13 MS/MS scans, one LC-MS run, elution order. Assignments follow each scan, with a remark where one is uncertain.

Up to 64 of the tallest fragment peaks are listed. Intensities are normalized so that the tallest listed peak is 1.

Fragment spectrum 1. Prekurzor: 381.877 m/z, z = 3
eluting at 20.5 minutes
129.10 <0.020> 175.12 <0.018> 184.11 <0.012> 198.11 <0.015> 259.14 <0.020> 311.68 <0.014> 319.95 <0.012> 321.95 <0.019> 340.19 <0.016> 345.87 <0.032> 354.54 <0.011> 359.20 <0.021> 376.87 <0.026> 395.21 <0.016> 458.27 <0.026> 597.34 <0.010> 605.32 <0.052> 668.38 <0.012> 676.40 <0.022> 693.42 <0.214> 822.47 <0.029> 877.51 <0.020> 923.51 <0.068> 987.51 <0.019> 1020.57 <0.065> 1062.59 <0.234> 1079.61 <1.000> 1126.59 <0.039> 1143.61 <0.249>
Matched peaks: [(175.12, "y1"), (198.11, "b3^2"), (259.14, "y2-17"), (311.68, "b5^2"), (359.20, "y3-64"), (395.21, "b3"), (458.27, "y4-64"), (605.32, "b5-17"), (822.47, "y7-64"), (923.51, "y8-64"), (987.51, "y8"), (1143.61, "prec")]
Candidate sequences: {"RTHARVM(ox)TR": 0.90}
Matched intensity: 24%

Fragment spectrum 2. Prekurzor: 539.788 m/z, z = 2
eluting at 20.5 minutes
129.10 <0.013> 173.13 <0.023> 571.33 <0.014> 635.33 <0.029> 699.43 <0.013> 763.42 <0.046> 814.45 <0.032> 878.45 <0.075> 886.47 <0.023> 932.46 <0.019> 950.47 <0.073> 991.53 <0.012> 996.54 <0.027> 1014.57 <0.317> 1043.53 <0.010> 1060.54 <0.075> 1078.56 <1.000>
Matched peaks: [(129.10, "y1-18"), (173.13, "a2"), (571.33, "y5-64"), (635.33, "y5"), (699.43, "y6-64"), (763.42, "y6"), (814.45, "y7-64"), (878.45, "y7"), (932.46, "b8"), (991.53, "y8"), (1078.56, "prec")]
Candidate sequences: {"SLDKAM(ox)RNK": 0.90}
Matched intensity: 71%

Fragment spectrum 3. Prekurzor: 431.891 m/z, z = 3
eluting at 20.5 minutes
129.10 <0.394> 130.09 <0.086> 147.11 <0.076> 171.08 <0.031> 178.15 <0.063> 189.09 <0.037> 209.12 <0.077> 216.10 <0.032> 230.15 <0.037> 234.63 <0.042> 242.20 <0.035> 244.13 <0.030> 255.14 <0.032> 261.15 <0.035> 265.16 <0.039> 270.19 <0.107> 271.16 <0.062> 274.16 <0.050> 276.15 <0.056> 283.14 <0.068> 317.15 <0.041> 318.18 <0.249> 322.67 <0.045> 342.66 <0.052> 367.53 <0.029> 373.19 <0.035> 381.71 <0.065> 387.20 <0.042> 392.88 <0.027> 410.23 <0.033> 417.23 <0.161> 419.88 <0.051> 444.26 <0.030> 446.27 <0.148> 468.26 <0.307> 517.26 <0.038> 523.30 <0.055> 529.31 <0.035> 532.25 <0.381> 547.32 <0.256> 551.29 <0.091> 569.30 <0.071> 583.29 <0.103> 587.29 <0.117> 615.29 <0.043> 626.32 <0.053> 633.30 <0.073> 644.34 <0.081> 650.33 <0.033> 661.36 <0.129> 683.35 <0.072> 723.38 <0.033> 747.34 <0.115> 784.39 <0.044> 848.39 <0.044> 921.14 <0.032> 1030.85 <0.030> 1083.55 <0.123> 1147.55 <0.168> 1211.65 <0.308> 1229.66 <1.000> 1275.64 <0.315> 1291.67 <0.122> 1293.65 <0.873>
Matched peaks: [(129.10, "y1-18"), (130.09, "y1-17"), (147.11, "y1"), (209.12, "b3^2"), (242.20, "a2"), (244.13, "y2-17"), (261.15, "y2"), (265.16, "y5-18^2"), (270.19, "b2"), (274.16, "y5^2"), (317.15, "b5^2"), (318.18, "y3"), (322.67, "y6-17^2"), (373.19, "y7-17^2"), (381.71, "y7^2"), (417.23, "b3"), (446.27, "y4"), (468.26, "b4-64"), (517.26, "b9^2"), (529.31, "y5-18"), (532.25, "b4"), (547.32, "y5"), (569.30, "b5-64"), (615.29, "b5-18"), (633.30, "b5"), (644.34, "y6-17"), (661.36, "y6"), (683.35, "b6-64"), (747.34, "b6"), (784.39, "b7-64"), (848.39, "b7"), (1083.55, "b10-64"), (1147.55, "b10"), (1293.65, "prec")]
Candidate sequences: {"RLM(ox)DTNTKGNK": 0.99}
Matched intensity: 60%

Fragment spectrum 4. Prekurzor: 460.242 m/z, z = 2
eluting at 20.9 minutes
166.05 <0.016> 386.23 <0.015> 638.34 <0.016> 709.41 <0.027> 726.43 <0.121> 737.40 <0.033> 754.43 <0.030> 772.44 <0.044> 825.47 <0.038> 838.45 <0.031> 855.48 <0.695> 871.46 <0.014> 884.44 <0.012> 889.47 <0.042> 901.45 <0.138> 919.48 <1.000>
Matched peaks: [(166.05, "y1"), (638.34, "b6-17"), (726.43, "a7"), (737.40, "b7-17"), (754.43, "b7"), (919.48, "prec")]
Candidate sequences: {"SPRRGTVM(ox)": 0.60}

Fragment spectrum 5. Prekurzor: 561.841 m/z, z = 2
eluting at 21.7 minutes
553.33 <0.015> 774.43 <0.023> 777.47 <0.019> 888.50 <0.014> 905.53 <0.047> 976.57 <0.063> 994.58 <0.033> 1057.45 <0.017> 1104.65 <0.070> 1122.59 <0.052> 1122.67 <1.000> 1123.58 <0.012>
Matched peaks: [(553.33, "prec-17^2"), (777.47, "b6"), (888.50, "b7-17"), (905.53, "b7"), (976.57, "b8"), (1122.67, "prec")]
Candidate sequences: {"RLLKEHQAK": 0.90}
Matched intensity: 85%

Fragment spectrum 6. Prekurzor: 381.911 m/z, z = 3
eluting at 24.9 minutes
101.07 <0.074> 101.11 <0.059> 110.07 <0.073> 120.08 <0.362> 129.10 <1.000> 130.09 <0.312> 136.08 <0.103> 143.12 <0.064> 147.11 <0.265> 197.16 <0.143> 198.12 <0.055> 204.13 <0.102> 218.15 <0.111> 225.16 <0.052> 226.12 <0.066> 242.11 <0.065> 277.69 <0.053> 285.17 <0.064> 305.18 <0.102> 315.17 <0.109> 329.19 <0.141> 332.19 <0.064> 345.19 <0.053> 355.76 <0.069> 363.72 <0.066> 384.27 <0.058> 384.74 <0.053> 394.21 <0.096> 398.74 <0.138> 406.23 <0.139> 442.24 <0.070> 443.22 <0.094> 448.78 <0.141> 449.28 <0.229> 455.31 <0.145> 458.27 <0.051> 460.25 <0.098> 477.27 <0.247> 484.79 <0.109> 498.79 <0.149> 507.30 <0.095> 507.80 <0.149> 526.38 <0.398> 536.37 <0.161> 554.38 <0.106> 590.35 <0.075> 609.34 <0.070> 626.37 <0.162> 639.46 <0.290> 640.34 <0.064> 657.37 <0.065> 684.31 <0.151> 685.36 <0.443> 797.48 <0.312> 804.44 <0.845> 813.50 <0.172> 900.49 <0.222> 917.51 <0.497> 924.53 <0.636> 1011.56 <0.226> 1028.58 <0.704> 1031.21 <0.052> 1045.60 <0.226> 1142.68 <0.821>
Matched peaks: [(101.11, "imm. K"), (129.10, "y1-18"), (130.09, "y1-17"), (143.12, "a2"), (147.11, "y1"), (218.15, "y2"), (277.69, "b5^2"), (305.18, "y3"), (406.23, "y4"), (455.31, "b4"), (477.27, "y5"), (526.38, "a5"), (536.37, "b5-18"), (554.38, "b5"), (590.35, "y6")]
Candidate sequences: {"AVRKVLATSAK": 0.90}
Matched intensity: 26%

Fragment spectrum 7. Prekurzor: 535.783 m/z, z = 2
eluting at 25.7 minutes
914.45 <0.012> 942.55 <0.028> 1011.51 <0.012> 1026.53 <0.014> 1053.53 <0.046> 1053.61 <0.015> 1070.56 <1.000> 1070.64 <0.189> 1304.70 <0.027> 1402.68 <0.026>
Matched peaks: [(914.45, "y8"), (1070.56, "prec")]
Candidate sequences: {"RSYVTTSTR": 0.60}

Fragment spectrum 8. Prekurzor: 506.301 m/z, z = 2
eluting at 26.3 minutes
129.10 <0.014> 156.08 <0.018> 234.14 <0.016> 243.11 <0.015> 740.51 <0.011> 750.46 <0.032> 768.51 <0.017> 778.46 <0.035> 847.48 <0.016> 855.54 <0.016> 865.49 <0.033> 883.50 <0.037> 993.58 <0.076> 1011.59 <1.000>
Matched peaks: [(129.10, "y1-18"), (234.14, "y2"), (750.46, "a7"), (778.46, "b7"), (847.48, "b8-18"), (865.49, "b8"), (1011.59, "prec")]
Candidate sequences: {"(pyro)-QVKRPSVSK": 0.90}
Matched intensity: 86%

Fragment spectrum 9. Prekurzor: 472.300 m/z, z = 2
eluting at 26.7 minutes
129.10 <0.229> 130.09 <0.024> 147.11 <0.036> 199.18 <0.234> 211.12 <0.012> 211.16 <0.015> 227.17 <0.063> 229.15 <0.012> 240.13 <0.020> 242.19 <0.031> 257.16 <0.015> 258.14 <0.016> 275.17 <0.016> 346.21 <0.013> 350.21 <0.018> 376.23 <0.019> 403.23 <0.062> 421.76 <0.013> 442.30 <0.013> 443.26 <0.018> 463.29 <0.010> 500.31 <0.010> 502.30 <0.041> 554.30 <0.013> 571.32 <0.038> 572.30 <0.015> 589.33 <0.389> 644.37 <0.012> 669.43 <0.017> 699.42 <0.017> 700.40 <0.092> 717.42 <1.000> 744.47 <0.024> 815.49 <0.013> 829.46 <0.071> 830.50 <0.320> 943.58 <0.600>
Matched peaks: [(129.10, "y1-18"), (130.09, "y1-17"), (147.11, "y1"), (199.18, "a2"), (227.17, "b2"), (242.19, "LK internal"), (257.16, "y2-18"), (258.14, "y2-17"), (275.17, "y2"), (346.21, "y3"), (350.21, "y7-18^2"), (403.23, "y4"), (442.30, "b4"), (463.29, "prec-18^2"), (502.30, "y5"), (571.32, "y6-18"), (572.30, "y6-17"), (589.33, "y6"), (669.43, "b7"), (699.42, "y7-18"), (700.40, "y7-17"), (717.42, "y7"), (830.50, "y8")]
Candidate sequences: {"LLKSVGAQK": 0.99}
Matched intensity: 76%

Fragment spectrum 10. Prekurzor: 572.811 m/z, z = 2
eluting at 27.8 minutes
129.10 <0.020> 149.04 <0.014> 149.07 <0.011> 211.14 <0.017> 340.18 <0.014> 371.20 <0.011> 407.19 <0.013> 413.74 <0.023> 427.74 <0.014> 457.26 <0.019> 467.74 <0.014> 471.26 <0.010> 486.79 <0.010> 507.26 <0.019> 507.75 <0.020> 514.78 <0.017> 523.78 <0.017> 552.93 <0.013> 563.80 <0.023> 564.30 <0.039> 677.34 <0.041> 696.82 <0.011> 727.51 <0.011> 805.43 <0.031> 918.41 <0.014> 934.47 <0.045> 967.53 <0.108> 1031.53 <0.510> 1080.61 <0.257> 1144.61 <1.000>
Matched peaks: [(211.14, "b2"), (340.18, "b3"), (407.19, "y3"), (467.74, "y7^2"), (507.26, "b8^2"), (507.75, "y8-17^2"), (563.80, "prec-18^2"), (564.30, "prec-17^2"), (677.34, "y5"), (805.43, "y6"), (934.47, "y7"), (967.53, "y8-64"), (1031.53, "y8"), (1144.61, "prec")]
Candidate sequences: {"LPEKNRQM(ox)L": 0.98}
Matched intensity: 80%

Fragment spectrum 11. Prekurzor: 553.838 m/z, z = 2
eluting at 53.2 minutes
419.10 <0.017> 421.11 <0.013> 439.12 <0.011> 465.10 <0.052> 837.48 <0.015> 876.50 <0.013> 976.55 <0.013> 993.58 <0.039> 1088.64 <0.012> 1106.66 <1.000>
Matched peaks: [(837.48, "y7"), (876.50, "b7"), (976.55, "y8-17"), (993.58, "y8"), (1106.66, "prec")]
Candidate sequences: {"IRSSYIRVL": 0.90}
Matched intensity: 91%

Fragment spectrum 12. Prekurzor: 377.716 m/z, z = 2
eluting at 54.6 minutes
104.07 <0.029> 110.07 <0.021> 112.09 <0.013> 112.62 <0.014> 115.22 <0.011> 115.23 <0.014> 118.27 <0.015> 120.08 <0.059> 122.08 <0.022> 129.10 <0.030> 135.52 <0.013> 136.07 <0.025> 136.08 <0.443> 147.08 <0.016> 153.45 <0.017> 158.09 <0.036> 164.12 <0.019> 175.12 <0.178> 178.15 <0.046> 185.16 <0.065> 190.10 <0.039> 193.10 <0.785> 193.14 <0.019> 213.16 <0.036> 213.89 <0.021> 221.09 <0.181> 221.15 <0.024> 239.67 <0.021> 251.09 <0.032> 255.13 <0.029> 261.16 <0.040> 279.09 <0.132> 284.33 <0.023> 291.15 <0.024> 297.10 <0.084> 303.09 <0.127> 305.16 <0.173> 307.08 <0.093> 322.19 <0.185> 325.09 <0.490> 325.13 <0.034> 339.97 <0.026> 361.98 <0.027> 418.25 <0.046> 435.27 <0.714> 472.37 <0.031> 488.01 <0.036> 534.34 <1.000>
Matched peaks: -
Candidate sequences: no confident match

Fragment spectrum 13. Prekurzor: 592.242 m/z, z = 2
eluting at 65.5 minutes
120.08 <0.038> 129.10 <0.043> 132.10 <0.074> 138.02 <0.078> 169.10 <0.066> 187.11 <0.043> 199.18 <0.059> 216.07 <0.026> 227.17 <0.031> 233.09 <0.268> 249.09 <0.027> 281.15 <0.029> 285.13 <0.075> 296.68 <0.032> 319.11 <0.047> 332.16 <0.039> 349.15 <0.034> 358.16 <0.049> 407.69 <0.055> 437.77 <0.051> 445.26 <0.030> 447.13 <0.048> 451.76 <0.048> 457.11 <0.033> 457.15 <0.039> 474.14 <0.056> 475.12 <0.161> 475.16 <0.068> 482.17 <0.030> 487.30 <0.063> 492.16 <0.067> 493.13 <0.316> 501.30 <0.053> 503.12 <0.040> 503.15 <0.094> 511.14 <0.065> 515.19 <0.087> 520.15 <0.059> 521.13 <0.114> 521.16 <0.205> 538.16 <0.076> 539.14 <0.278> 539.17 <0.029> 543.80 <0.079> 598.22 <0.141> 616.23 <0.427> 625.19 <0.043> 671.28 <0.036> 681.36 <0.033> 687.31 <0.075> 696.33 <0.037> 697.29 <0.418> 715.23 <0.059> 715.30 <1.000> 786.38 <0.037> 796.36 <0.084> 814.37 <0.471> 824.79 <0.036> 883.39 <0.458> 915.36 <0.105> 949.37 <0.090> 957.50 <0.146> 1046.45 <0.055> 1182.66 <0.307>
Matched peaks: -
Candidate sequences: unknown

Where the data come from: The biological material was derived from Homo sapiens. Detergent lysis, W6/32 anti-HLA class I immunoprecipitation, acid elution, reversed-phase prefractionation pooled into two fractions (odd/even), nano-UPLC-MS/MS on Orbitrap Fusion Lumos, unspecific cleavage, label-free. Recorded for this sample: strain: Jurkat; material: cells; health: T-cell acute lymphoblastic leukemia; treatment: lysis with sodium deoxycholate; dose: 0.25% (w/v); extract: HLA class I immunoprecipitation (W6/32); fraction: pooled even fractions. The peptides went into the measurement without being digested by a protease. Spectra were acquired on Orbitrap Fusion Lumos.